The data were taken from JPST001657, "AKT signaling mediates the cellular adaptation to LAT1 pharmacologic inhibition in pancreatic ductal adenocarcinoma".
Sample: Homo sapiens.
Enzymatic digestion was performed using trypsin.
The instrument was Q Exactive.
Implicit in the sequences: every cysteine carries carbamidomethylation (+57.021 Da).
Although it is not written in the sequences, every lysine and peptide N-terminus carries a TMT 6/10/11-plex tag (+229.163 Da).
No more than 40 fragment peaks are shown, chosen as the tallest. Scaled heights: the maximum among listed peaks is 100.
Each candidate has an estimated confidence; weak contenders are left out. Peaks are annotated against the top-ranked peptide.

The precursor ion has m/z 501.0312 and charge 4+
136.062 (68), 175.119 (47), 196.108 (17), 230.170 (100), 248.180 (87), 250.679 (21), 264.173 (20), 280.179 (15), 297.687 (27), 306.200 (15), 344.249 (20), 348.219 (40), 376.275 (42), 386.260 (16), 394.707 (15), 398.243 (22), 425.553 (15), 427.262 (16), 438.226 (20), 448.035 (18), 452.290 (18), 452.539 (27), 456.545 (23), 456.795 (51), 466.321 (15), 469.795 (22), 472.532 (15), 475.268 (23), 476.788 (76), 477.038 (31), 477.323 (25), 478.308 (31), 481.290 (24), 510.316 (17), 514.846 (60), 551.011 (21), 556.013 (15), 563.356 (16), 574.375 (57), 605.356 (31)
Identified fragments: 230.170 -> cleaved tag, 306.200 -> b3-98(2+), 376.275 -> y1, 394.707 -> b4-18(2+), 438.226 -> b5-98(2+), 466.321 -> y4(2+), 477.323 -> y2, 514.846 -> y5(2+), 574.375 -> y3
Sequences that fit:
#1 RRS(+79.97)PS(+79.97)PKPTK: 99%
Chemical formula: C73[13C]12H150N21[15N]3O26P2; Theoretical neutral mass: 2000.0942 Da; Precursor mass error: +0.7 ppm; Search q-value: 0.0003; Protein: RNA-binding protein with serine-rich domain 1 (RNPS1, Q15287); Measured neutral mass: 2000.096 Da